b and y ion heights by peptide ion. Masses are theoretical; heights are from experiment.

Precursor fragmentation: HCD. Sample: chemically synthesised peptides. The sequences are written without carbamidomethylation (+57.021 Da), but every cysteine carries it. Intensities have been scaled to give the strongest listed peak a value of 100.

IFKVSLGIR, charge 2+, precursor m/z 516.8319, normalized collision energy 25
175.119 18 y1
261.160 28 b2
345.224 8 y3
386.756 100 y7²⁺
389.255 12 b3
458.309 9 y4
460.290 54 y8²⁺
488.323 22 b4
545.341 51 y5
575.355 8 b5
644.409 75 y6
688.439 7 b6
772.504 72 y7
919.572 11 y8

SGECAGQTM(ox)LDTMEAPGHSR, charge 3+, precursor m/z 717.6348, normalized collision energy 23
145.061 7 b2
262.151 2 y2
274.103 19 b3
277.146 11 y5²⁺
312.664 6 y6²⁺
377.186 2 y7²⁺
434.134 18 b4
442.706 2 y8²⁺
493.230 5 y9²⁺
505.171 25 b5
550.743 4 y10²⁺
553.284 38 y5
562.193 7 b6
607.285 2 y11²⁺
624.321 13 y6
680.803 13 y12²⁺
731.327 32 y13²⁺
753.364 17 y7
791.299 5 b8
795.356 14 y14²⁺
823.867 100 y15²⁺
859.385 62 y16²⁺
884.404 4 y8
938.334 2 b9
939.401 40 y17²⁺
985.452 5 y9
1003.922 2 y18²⁺
1166.445 1 b11

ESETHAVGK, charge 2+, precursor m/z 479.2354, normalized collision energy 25
147.113 100 y1
204.134 76 y2
217.082 62 b2
306.677 17 y6²⁺
374.240 21 y4
414.714 67 y8²⁺
511.299 15 y5
612.346 19 y6
655.268 17 b6
741.389 23 y7
754.337 16 b7
811.358 17 b8
828.421 14 y8

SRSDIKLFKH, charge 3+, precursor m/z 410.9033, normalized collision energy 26
156.077 43 y1
223.603 1 b4²⁺
244.140 1 b2
272.666 5 y4²⁺
284.172 4 y2
331.172 1 b3
336.713 9 y5²⁺
344.193 1 b6²⁺
393.255 57 y6²⁺
400.735 7 b7²⁺
431.240 10 y3
446.199 100 b4
474.269 4 b8²⁺
494.285 1 y8²⁺
538.317 32 b9²⁺
544.324 27 y4
559.283 22 b5
672.419 5 y5
687.378 8 b6
800.462 3 b7
947.531 5 b8

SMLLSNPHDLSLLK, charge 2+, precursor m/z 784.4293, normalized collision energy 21
147.113 28 y1
219.080 17 b2
260.197 16 y2
332.164 52 b3
445.248 46 b4
460.313 10 y4
532.280 12 b5
562.309 23 y10²⁺
573.397 10 y5
618.851 41 y11²⁺
646.323 12 b6
675.393 48 y12²⁺
711.376 12 b13²⁺
922.536 100 y8
1036.579 32 y9
1108.546 22 b10
1123.611 65 y10
1195.578 49 b11
1236.695 16 y11
1308.662 17 b12
1421.746 19 b13

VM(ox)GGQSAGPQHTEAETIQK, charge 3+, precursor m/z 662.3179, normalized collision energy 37
147.113 81 y1
247.111 75 b2
275.171 100 y2
304.133 20 b3
361.154 10 b4
388.255 30 y3
489.303 46 y4
528.770 27 y9²⁺
618.346 15 y5
641.325 44 y11²⁺
669.836 63 y12²⁺
689.383 23 y6
705.355 34 y13²⁺
748.871 54 y14²⁺
818.425 32 y7
841.411 14 y16²⁺
869.921 48 y17²⁺
919.473 47 y8
1056.532 43 y9
1281.643 19 y11
1338.665 25 y12